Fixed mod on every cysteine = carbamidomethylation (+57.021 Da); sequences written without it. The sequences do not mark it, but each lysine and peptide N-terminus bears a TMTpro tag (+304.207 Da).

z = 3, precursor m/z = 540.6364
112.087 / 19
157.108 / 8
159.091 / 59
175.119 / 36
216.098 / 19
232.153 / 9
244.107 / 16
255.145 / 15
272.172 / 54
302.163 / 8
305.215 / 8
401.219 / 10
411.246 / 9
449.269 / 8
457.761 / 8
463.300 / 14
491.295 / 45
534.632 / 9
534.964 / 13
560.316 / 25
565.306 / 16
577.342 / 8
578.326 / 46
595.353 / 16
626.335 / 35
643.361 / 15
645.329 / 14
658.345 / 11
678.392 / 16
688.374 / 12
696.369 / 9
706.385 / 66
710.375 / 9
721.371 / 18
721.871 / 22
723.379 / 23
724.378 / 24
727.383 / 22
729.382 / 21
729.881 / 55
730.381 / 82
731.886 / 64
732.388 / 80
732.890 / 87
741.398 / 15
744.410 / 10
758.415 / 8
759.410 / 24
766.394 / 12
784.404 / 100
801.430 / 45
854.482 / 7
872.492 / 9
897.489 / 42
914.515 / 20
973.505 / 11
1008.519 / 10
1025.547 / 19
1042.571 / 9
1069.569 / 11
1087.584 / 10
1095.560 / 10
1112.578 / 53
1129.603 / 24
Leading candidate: WSQLGTSQRPR
Confidence: 0.99
Runners-up: none found
Modified residues: only the fixed ones; Molecular formula: C64[13C]7H115N21[15N]2O20; Mass error: +0.6 ppm; Matched intensity: 56%; From protein: Sentrin-specific protease 3 (SENP3, Q9H4L4); Observed mass: 1618.887 Da
Labelled peaks:
- R-NH3 immonium, 112.087
- y1-H2O, 157.108
- W immonium, 159.091
- y1, 175.119
- internal-SQ, 216.098
- y2-NH3, 255.145
- y2, 272.172
- whole tag, 305.215
- y7++, 401.219
- y3-NH3, 411.246
- y8++, 457.761
- a1, 463.300
- b1, 491.295
- precursor-H2O+++, 534.632
- precursor-NH3+++, 534.964
- b2-H2O, 560.316
- y10++, 565.306
- b2, 578.326
- y5-NH3, 626.335
- y5, 643.361
- a3, 678.392
- b3-H2O, 688.374
- b3, 706.385
- y6-NH3, 727.383
- y6, 744.410
- y7-NH3, 784.404
- y7, 801.430
- y8-NH3, 897.489
- y8, 914.515
- y9-NH3, 1025.547
- y9, 1042.571
- y10-NH3, 1112.578
- y10, 1129.603

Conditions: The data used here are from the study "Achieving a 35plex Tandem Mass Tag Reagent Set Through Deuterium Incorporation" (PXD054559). Organism: Homo sapiens. Conditions of this sample: material: cells. Digestion protease: trypsin. The technique used to fragment the peptides was HCD.